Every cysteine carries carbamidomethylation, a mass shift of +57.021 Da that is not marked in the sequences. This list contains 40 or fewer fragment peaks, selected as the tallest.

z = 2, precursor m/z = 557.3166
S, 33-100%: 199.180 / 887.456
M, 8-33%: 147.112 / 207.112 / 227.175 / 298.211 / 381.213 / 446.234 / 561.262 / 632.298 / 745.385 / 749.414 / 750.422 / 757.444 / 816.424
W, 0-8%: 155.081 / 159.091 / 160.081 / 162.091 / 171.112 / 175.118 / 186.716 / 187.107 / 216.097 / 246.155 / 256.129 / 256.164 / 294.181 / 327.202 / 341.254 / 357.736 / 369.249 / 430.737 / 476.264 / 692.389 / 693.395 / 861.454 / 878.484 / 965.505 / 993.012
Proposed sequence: LIAALADAEAR [very strong]
Chemical formula: C48H84N14O16
Precursor mass error: -0.3 ppm
Explained intensity: 75%
Backbone bonds with an ion: 8 of 10
Order taken from the database: A8-E9
Ion assignments:
mz,ion
175.12,y1
199.18,a2
227.18,b2
246.16,y2
256.16,internal IAA
298.21,b3
327.20,internal AALA
341.25,a4
369.25,b4
446.23,y4
561.26,y5
632.30,y6
745.39,y7
816.42,y8
887.46,y9

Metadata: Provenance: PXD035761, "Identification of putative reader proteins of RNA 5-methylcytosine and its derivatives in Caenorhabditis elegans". The analysed material came from Caenorhabditis elegans. Proteolysis was carried out with trypsin. Spectra from Q Exactive. These are deconvoluted peaks, so an ion of higher charge, the precursor included, can appear at its 1+ m/z.